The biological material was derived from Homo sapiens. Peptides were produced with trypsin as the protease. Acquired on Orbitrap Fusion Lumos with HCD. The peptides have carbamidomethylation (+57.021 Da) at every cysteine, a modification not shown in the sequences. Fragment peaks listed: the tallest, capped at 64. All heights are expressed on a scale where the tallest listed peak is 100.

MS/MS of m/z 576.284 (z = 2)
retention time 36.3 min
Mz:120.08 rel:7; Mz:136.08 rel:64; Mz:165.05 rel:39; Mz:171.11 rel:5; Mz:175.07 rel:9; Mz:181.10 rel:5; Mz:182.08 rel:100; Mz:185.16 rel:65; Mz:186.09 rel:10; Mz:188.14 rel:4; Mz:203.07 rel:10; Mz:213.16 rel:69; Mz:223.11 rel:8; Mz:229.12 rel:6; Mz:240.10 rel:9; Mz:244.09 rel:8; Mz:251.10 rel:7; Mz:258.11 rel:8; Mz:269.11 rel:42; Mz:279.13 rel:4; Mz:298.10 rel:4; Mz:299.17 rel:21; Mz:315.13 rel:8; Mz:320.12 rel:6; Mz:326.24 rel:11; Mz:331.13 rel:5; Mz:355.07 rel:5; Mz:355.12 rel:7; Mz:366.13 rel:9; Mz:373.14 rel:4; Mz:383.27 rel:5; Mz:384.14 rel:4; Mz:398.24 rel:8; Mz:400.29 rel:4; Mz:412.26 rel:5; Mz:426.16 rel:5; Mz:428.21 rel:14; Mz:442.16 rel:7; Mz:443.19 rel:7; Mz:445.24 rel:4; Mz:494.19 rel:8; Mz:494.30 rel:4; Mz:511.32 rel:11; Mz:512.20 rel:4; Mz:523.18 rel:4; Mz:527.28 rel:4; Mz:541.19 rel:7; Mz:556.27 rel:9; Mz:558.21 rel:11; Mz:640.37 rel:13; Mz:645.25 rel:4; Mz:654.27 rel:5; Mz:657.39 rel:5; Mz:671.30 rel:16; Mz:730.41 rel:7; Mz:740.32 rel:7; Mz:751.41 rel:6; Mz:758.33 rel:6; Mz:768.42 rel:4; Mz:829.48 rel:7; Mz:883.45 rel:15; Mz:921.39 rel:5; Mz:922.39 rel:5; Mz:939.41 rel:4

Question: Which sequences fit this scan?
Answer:
1. IVLGQEQDSY | 99%

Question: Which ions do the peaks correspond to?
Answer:
* 136.08 = Y immonium
* 171.11 = int(LG)
* 175.07 = int(DS-CO)
* 182.08 = y1
* 185.16 = a2
* 186.09 = int(GQ)
* 203.07 = int(DS)
* 213.16 = b2
* 240.10 = int(QE-H2O)
* 244.09 = int(QD)
* 251.10 = y2-H2O
* 258.11 = int(QE)
* 269.11 = y2
* 299.17 = int(LGQ)
* 315.13 = int(GQE)
* 326.24 = b3
* 331.13 = int(QDS)
* 355.12 = int(EQD-H2O)
* 366.13 = y3-H2O
* 373.14 = int(EQD)
* 383.27 = b4
* 384.14 = y3
* 398.24 = int(VLGQ)
* 428.21 = int(LGQE)
* 443.19 = int(GQEQ)
* 494.19 = y4-H2O
* 494.30 = b5-NH3
* 511.32 = b5
* 512.20 = y4
* 640.37 = b6
* 751.41 = b7-NH3
* 768.42 = b7
* 883.45 = b8
* 921.39 = y8-H2O
* 922.39 = y8-NH3
* 939.41 = y8

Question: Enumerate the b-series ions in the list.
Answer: b2, b3, b4, b5, b6, b7 and b8.